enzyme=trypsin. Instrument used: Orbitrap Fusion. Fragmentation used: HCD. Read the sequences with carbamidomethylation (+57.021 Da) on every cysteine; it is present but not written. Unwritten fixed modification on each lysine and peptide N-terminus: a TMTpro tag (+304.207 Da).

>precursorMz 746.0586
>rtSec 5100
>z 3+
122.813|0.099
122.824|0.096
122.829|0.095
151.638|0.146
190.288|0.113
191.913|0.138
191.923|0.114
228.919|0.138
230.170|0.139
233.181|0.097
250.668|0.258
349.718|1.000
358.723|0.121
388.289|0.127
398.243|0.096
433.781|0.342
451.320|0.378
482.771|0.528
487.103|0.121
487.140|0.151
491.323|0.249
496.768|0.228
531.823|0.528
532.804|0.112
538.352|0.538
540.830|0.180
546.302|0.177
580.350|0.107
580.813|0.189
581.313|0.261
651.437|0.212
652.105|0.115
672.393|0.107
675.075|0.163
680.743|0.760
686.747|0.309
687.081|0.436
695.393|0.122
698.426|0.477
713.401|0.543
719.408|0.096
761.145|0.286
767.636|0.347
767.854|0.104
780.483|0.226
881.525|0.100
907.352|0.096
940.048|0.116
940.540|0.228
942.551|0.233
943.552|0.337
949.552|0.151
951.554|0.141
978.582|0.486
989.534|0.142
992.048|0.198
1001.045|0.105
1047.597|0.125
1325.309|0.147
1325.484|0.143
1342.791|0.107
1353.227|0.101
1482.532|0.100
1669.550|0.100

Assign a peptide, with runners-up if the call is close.
RAPS(ph)PVVS(ph)PTELSK - very strong, 99%

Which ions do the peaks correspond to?
349.718 [b(4)-H3PO4++], 398.243 [b(5)-H3PO4++], 451.320 [y(1)], 496.768 [b(6)++], 538.352 [y(2)], 546.302 [b(7)++], 580.813 [b(8)-H3PO4++], 581.313 [b(8)-H3PO4++ iso1], 651.437 [y(3)], 698.426 [b(4)-H3PO4], 713.401 [precursor-H3PO4+++], 780.483 [y(4)], 881.525 [y(5)], 978.582 [y(6)], 1047.597 [y(7)-H3PO4], 1342.791 [y(10)-H3PO4]